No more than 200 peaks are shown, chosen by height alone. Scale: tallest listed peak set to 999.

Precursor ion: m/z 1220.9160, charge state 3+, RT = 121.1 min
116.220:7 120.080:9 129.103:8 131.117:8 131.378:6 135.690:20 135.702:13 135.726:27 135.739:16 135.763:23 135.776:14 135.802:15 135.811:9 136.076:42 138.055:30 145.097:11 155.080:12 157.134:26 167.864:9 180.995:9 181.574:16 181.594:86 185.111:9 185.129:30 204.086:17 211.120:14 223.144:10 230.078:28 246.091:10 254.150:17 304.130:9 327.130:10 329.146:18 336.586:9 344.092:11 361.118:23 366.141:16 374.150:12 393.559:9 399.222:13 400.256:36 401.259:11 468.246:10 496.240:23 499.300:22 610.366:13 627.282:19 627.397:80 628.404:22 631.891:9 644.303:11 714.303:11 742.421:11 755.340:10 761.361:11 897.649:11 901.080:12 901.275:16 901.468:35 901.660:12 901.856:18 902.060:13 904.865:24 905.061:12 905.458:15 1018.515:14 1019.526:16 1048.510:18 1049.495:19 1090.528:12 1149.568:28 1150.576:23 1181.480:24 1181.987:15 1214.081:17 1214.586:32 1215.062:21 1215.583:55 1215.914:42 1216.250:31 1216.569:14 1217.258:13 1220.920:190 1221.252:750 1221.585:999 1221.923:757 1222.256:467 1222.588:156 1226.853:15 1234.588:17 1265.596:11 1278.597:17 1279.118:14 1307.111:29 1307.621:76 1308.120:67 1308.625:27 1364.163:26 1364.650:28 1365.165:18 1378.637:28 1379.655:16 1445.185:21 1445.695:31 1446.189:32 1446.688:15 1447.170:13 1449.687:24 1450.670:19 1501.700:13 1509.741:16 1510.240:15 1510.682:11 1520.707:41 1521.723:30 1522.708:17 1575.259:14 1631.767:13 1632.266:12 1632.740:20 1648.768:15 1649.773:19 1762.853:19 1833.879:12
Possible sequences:
#1 LAVDNMQYLGEGTYTATALQAANDMFEDARPGVK - strong, 90%
Modifications: none | Formula: C158H246N42O54S2 | Calculated mass: 3659.7236 Da | Matched intensity: 20% | Backbone bonds with an ion: 16 of 33 | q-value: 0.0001 | Source protein: Collagen alpha-1(XXVIII) chain (COL28A1, Q2UY09) | Location: 863-896 | Species: Homo sapiens | Observed mass: 3659.726 Da
Fragment assignments: 120.080 -> imm F, 129.103 -> y1-H2O, 136.076 -> imm Y, 157.134 -> a2, 185.129 -> b2, 254.150 -> PGV internal, 329.146 -> VDN internal, 361.118 -> DNM internal, 374.150 -> NMQ internal, 399.222 -> b4, 400.256 -> y4, 401.259 -> y4 isotope, 496.240 -> b5-NH3, 610.366 -> y6-NH3, 627.282 -> b6-NH3, 627.397 -> y6, 628.404 -> y6 isotope, 644.303 -> b6, 742.421 -> y7, 755.340 -> b7-NH3, 1018.515 -> y9, 1019.526 -> y9 isotope, 1048.510 -> b9, 1149.568 -> y10, 1150.576 -> y10 isotope, 1214.081 -> y23++, 1214.586 -> y23++ isotope, 1216.569 -> b11-H2O, 1234.588 -> b11, 1278.597 -> y24++, 1307.111 -> y25++, 1307.621 -> y25++ isotope, 1308.120 -> y25++ 2nd isotope, 1308.625 -> y25++ 3rd isotope, 1378.637 -> y12, 1445.185 -> y27++, 1445.695 -> y27++ isotope, 1446.189 -> y27++ 2nd isotope, 1446.688 -> y27++ 3rd isotope, 1449.687 -> y13, 1520.707 -> y14, 1521.723 -> y14 isotope, 1631.767 -> y30++, 1632.266 -> y30++ isotope, 1648.768 -> y15, 1649.773 -> y15 isotope

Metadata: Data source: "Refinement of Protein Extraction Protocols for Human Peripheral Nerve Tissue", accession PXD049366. Derived from Homo sapiens. Tissue lysed in 8 M urea and/or RIPA buffer (Bioruptor or Bullet Blender), reduced with DTT, alkylated with IAA, ethanol precipitated, Lys-C/trypsin digested; nanoLC C18 on Orbitrap Eclipse, positive DDA, HCD. The sample: material: sural nerve tissue, fresh frozen; extract: RIPA buffer then 8 M urea, Bullet Blender; dose: 4700 µg tissue. The protease used was trypsin. Recorded with HCD fragmentation (instrument: Orbitrap Eclipse).